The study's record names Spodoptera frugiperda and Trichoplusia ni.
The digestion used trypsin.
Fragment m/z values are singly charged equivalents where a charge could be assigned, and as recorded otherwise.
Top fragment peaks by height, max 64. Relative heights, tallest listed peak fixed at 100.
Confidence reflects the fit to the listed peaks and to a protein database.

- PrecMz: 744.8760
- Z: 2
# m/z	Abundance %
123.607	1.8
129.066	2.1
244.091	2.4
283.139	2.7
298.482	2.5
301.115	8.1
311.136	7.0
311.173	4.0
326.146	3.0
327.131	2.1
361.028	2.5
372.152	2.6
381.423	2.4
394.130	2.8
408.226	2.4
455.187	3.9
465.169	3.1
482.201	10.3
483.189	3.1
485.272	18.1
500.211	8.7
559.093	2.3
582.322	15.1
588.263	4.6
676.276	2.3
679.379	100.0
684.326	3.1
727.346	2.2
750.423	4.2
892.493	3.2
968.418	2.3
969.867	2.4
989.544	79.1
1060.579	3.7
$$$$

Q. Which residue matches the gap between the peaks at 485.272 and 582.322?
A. The two peaks differ by 97.050; this matches proline (P), residue mass 97.053.

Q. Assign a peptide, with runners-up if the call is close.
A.
1) GAGDQAPAAAPPPPGSK | 99%

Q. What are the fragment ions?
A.
679.38: y7
989.54: y11
485.27: y5
582.32: y6
482.20: b6-H2O
500.21: b6
301.12: b4
750.42: y8
311.17: int APAA
1060.58: y12
892.49: y10
483.19: b6-NH3
372.15: int AGDQ
408.23: int PAAAP
244.09: int DQ
129.07: b2

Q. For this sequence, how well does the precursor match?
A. Error in ppm: +0.4 (calculated m/z 744.8757).

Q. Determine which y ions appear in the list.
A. y5, y6, y7, y8, y10, y11 and y12.